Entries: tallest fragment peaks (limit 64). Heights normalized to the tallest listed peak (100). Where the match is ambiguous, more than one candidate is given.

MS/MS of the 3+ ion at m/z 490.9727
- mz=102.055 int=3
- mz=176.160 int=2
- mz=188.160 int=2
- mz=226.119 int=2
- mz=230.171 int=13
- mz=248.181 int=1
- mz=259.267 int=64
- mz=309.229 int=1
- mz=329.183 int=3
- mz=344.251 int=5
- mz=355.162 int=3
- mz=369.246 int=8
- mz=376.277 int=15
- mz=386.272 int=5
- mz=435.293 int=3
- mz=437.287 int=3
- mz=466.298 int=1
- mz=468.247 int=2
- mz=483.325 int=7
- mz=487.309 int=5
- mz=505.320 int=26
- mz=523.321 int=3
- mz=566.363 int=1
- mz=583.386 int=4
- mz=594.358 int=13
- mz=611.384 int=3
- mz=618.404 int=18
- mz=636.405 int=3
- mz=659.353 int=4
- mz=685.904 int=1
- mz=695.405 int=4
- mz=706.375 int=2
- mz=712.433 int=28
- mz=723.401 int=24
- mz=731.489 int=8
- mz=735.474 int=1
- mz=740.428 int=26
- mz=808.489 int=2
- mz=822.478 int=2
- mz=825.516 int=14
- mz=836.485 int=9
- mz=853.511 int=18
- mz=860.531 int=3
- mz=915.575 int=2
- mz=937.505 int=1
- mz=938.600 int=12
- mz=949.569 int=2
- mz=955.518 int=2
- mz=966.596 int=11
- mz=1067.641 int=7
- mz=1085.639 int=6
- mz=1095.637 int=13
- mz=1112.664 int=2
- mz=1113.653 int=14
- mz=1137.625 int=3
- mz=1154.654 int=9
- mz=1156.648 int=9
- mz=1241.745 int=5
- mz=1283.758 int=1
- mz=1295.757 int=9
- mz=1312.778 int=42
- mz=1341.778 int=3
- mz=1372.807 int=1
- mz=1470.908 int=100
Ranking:
- [TMT6plex]-RPQELIEK[TMT6plex]: 0.99
Theoretical neutral mass: 1469.8972 Da; Explained intensity: 64%; Backbone bonds with an ion: 7 of 7; Protein: PTS system fructose-specific EIIABC component (fruA, P71012); Protein positions: 257-264; Observed mass: 1469.896 Da; Order taken from the database: none
Interpreted peaks: 102.055: imm. E, 230.171: tag ion, 355.162: int(PQE), 376.277: y_1, 386.272: b_1, 466.298: b_2-NH3, 468.247: int(PQEL), 483.325: b_2, 487.309: y_2-H2O, 505.320: y_2, 583.386: a_3, 594.358: b_3-NH3, 611.384: b_3, 618.404: y_3, 712.433: a_4, 723.401: b_4-NH3, 731.489: y_4, 740.428: b_4, 825.516: a_5, 836.485: b_5-NH3, 853.511: b_5, 860.531: y_5, 938.600: a_6, 949.569: b_6-NH3, 966.596: b_6, 1067.641: y_7-H2O, 1085.639: y_7, 1095.637: b_7, 1470.908: precursor

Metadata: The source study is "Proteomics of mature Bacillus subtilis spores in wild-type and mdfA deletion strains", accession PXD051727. Sample: Bacillus subtilis PY79. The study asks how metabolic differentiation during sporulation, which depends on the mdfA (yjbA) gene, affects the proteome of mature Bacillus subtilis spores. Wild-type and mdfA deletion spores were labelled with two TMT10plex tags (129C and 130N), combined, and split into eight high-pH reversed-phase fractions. The peptides result from digestion with trypsin. Instrument: Orbitrap Fusion.